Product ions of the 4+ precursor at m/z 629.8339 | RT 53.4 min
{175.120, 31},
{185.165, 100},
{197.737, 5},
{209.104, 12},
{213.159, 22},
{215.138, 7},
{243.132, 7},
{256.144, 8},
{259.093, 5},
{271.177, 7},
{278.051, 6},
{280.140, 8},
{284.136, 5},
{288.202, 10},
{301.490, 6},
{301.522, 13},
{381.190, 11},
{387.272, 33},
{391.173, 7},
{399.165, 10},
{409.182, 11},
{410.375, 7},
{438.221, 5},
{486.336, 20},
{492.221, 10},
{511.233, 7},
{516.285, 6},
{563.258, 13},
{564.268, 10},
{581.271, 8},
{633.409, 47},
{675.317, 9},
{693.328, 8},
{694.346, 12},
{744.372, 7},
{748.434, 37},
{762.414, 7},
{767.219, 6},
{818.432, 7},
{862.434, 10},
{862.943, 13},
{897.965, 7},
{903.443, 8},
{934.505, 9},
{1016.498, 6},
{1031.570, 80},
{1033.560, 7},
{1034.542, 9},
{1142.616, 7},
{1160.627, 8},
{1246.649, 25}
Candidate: VLEAAHTAPSVGHSQPWDFVVIR
Estimated confidence: secure
Modifications: none
Chemical formula: C115H174N32O32
Theoretical neutral mass: 2515.2972 Da
Mass error: +3.7 ppm
Share of listed intensity explained: 75%
Backbone bonds with an ion: 12 of 22
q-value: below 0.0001
Precursor neutral mass: 2515.306 Da
Order not shown by the fragments: V1-L2, E3-T7, P9-H13, S14-Q15
Marked peaks:
m/z 175.120: y1
m/z 185.165: a2
m/z 209.104: int(AH)
m/z 213.159: b2
m/z 215.138: int(LE-CO)
m/z 243.132: int(LE)
m/z 256.144: int(PW-CO)
m/z 271.177: y2-NH3
m/z 280.140: int(AAH)
m/z 284.136: int(PW)
m/z 288.202: y2
m/z 381.190: int(AAHT)
m/z 387.272: y3
m/z 399.165: int(PWD)
m/z 409.182: int(EAAH)
m/z 486.336: y4
m/z 516.285: y8++
m/z 633.409: y5
m/z 744.372: int(PWDFVV)
m/z 748.434: y6
m/z 862.434: y15++
m/z 862.943: y15++ isotope
m/z 897.965: y16++
m/z 934.505: y7
m/z 1031.570: y8
m/z 1142.616: y9-NH3
m/z 1246.649: y10

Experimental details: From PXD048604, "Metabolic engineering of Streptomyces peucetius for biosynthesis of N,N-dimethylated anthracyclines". The sample derives from Streptomyces peucetius subsp. caesius. Proteins were cut into peptides with trypsin. MS/MS on Q Exactive HF, fragmentation by HCD.